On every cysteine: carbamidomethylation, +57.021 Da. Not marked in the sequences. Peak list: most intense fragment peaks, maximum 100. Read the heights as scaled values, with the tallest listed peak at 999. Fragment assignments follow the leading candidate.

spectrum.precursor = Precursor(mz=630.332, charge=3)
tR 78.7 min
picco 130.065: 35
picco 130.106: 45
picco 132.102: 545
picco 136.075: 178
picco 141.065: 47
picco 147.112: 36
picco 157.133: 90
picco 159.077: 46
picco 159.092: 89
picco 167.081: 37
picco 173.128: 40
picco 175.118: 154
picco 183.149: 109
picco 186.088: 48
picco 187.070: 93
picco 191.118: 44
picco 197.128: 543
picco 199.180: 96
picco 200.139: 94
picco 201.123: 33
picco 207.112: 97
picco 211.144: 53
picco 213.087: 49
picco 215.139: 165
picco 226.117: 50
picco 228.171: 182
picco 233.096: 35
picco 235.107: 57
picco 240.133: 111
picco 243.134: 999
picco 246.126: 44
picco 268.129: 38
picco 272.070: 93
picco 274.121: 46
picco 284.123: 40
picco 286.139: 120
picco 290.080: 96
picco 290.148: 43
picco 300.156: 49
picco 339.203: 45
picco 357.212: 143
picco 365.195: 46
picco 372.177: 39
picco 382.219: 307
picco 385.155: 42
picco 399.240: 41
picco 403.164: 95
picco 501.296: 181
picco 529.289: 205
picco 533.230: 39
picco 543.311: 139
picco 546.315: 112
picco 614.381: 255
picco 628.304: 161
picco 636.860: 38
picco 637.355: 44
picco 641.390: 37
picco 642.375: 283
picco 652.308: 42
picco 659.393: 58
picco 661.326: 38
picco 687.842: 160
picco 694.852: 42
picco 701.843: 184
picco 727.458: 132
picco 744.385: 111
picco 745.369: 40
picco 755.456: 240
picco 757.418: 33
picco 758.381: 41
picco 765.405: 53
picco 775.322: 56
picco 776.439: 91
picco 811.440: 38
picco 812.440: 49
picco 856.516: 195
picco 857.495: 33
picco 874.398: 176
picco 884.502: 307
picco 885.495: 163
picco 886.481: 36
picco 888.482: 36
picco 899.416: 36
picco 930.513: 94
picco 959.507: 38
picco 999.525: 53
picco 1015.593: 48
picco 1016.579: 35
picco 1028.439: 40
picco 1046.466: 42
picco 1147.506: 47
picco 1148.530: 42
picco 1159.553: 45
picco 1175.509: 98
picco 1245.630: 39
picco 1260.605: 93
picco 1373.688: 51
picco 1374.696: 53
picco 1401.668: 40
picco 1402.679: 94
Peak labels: y(1) +L 132.10; y(8) 1015.59; b(2) +VK 228.17; b(3) +E 357.21; b(7) 874.40; b(10)++ +PQR 628.30; b(11) +F 1402.68; b(11)++ 701.84; b(12)++ +I 758.38; y(2)-H2O 243.13; b(2)-NH3 211.14; b(3)-H2O 339.20; internal-PQR 382.22; internal-ECL-H2O 385.16; internal-ECL 403.16; internal-PQRF 529.29; internal-PQRFI 642.38; internal-PQRFIL 755.46
Peptide: VKECLEDPQRFILEL
Match probability: 98%
Modifications: only the fixed ones | Formula: C84H137N21O26S | Calculated mass: 1887.9764 Da | Share of listed intensity explained: 37% | Bond coverage: 7 of 14 | Protein match: Dihydrolipoyllysine-residue succinyltransferase component of 2-oxoglutarate dehydrogenase complex (SAMN04488557_3218, A0A1I7NSC6) | Measured neutral mass: 1887.974 Da

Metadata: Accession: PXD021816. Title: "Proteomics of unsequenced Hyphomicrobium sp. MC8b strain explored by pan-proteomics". Source species: Hyphomicrobium sp. MC8b. Experimental condition: strain: MC8b; material: cells; medium: mineral minimal medium; time: exponential phase; genome: PRJEB40967. Proteins were subjected to digestion with trypsin. What were the spectra measured on? Q Exactive HF.